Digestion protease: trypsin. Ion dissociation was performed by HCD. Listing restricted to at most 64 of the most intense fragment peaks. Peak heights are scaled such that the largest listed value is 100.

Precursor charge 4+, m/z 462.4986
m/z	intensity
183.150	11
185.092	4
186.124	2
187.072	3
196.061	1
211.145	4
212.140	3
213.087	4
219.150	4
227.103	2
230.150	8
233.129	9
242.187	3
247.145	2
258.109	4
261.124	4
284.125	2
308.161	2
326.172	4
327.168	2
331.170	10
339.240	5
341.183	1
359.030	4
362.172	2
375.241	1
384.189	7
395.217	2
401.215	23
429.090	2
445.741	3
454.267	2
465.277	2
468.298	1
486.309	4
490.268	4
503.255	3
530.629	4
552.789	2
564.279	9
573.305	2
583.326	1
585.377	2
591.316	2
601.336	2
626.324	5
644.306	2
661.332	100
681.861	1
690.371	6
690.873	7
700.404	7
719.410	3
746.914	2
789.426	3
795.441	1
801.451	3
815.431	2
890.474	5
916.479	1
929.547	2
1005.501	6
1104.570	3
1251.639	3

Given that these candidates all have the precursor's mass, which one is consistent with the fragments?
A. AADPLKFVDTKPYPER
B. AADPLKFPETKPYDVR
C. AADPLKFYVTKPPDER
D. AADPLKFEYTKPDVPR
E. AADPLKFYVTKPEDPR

It's A: AADPLKFVDTKPYPER.

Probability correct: 0.99
What each peak is:
661.332 → y5
401.215 → y3
183.150 → internal-PL-CO
331.170 → y5++
233.129 → internal-PY-CO
564.279 → y4
230.150 → internal-TK
700.404 → internal-PLKFVD
690.873 → y11++ iso1
384.189 → y3-NH3
690.371 → y11++
1005.501 → y8
626.324 → y10++
890.474 → y7
339.240 → internal-PLK
486.309 → internal-PLKF
258.109 → b3
211.145 → internal-PL
213.087 → internal-DP
261.124 → internal-PY
326.172 → internal-DPL
185.092 → internal-DP-CO
490.268 → internal-KFVD
219.150 → internal-FV-CO
530.629 → y13+++
789.426 → y6
1104.570 → y9
1251.639 → y10
212.140 → internal-TK-H2O
445.741 → y7++
503.255 → y8++
242.187 → internal-LK
187.072 → internal-AD
395.217 → y6++
585.377 → internal-PLKFV
644.306 → y5-NH3
746.914 → y12++
552.789 → y9++
454.267 → internal-DPLK
362.172 → internal-FVD
247.145 → internal-FV
284.125 → internal-ADP
227.103 → internal-PE
795.441 → y13++
681.861 → y11-NH3++
375.241 → internal-KFV